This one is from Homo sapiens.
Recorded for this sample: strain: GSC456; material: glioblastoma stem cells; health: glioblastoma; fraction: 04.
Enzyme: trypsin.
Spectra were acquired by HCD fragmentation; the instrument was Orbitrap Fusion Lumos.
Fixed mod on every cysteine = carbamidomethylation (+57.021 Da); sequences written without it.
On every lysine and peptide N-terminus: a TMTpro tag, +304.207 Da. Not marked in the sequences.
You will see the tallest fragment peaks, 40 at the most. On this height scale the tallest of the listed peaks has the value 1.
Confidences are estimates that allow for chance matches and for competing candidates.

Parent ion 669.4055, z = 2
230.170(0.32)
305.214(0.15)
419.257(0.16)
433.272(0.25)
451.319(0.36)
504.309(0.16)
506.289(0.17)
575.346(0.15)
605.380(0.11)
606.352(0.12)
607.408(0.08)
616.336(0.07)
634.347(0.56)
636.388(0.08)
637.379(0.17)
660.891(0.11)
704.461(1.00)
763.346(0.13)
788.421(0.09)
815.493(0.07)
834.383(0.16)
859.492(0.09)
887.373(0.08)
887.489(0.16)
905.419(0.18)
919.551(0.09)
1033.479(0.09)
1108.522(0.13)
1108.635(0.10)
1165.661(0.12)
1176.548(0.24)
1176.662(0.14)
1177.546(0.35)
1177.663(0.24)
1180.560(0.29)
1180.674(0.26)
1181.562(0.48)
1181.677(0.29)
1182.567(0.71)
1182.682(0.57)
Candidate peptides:
1. NSQPGVK - 0.99
Mods: only the fixed ones
Theoretical neutral mass: 1336.7960 Da
Bond coverage: 6 of 6
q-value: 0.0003
From protein: RNA-binding protein 34 (RBM34, P42696)
Location: 145-151
Order not fixed by the main ion series: none
Annotated peaks:
| m/z | ion |
|---|---|
| 451.319 | y1 |
| 607.408 | y3 |
| 704.461 | y4 |
| 919.551 | y6 |
| 419.257 | b1 |
| 506.289 | b2 |
| 634.347 | b3 |
| 788.421 | b5 |
| 887.489 | b6 |
| 815.493 | y5-NH3 |
| 616.336 | b3-H2O |
| 606.352 | a3 |
| 859.492 | a6 |
| 660.891 | precursor-NH3^2 |
| 305.214 | tag ion |